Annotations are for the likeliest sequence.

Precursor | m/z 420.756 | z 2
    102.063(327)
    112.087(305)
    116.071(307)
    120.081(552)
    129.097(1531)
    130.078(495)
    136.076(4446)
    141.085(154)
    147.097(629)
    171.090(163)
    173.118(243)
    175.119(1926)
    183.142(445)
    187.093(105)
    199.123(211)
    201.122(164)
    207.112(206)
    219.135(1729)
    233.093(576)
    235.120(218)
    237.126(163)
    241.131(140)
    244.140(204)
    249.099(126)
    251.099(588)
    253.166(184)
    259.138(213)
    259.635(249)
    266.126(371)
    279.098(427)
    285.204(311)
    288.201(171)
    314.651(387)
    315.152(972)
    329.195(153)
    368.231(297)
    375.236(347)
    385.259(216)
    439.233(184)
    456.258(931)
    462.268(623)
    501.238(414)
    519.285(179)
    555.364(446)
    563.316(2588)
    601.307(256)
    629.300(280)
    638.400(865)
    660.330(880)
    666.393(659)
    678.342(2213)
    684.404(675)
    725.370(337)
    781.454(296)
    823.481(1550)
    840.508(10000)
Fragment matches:
m/z 840.508: parent
m/z 175.119: y1
m/z 456.258: b4
m/z 638.400: a6
m/z 684.404: y6
m/z 666.393: b6
m/z 555.364: y5
m/z 112.087: imm R-NH3
m/z 368.231: y3-NH3
m/z 385.259: y3
m/z 439.233: b4-NH3
m/z 288.201: y2
Top hit: REGLPLR
Est. probability: 75%
Other candidates: none of these - 25%

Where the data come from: Protein cleavage by trypsin.